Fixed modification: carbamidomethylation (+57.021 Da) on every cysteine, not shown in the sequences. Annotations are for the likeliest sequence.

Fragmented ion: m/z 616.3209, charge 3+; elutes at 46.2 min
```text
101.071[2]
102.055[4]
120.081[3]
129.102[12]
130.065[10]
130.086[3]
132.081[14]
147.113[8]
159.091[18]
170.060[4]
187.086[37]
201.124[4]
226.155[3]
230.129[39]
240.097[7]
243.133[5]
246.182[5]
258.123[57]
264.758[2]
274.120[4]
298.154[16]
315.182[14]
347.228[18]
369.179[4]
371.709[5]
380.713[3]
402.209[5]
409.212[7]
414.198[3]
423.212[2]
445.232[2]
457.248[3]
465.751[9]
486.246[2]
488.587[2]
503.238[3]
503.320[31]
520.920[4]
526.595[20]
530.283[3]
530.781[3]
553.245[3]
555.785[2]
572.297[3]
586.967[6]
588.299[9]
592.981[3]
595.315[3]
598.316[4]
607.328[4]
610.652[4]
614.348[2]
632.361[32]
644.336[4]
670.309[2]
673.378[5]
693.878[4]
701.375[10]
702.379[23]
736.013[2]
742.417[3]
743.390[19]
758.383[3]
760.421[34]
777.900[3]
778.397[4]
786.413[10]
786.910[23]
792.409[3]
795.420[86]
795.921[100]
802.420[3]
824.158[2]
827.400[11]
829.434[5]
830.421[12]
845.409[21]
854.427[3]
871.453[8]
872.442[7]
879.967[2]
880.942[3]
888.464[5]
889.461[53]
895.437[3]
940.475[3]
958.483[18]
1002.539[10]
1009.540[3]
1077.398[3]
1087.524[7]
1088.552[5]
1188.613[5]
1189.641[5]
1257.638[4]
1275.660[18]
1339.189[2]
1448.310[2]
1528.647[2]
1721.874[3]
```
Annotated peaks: y1 = 147.11, y2 = 246.18, y3 = 347.23, y5 = 503.32, y6 = 632.36, y7 = 760.42, y7++ = 380.71, y8 = 889.46, y8++ = 445.23, y9 = 1002.54, y10 = 1188.61, y11 = 1275.66, y12++ = 702.38, y13++ = 795.42, y14++ = 888.46, b2 = 258.12, b4 = 572.30, b6 = 845.41, b6++ = 423.21, b7 = 958.48, b8 = 1087.52, y1-H2O = 129.10, y1-NH3 = 130.09, y6-H2O = 614.35, y7-H2O = 742.42, y7-NH3 = 743.39, y7-H2O++ = 371.71, y8-H2O = 871.45, y8-NH3 = 872.44, y11-H2O = 1257.64, y13-H2O++ = 786.41, y13-NH3++ = 786.91, b6-H2O = 827.40, b6-H2O++ = 414.20, b7-H2O = 940.48, a2 = 230.13, precursor-NH3+++ = 610.65, internal VT = 201.12, internal IE = 243.13, internal SW = 274.12, internal WK = 315.18, imm(Q) = 101.07, imm(E) = 102.06, imm(W) = 159.09, y13++ iso1 = 795.92
Candidate: AWWKSWIEQEGVTVK (0.99)
Molecular formula: C88H127N21O23
Calculated monoisotopic mass: 1845.9414 Da
Mass error: -0.3 ppm
Intensity explained: 72%
Cleavages seen: 13 of 14
Neutral mass: 1845.941 Da
Residues whose order the peaks leave open: G11-V12

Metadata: Recorded for this sample: run type: standard. Note that fragmentation was by HCD. The peptides are synthetic standards.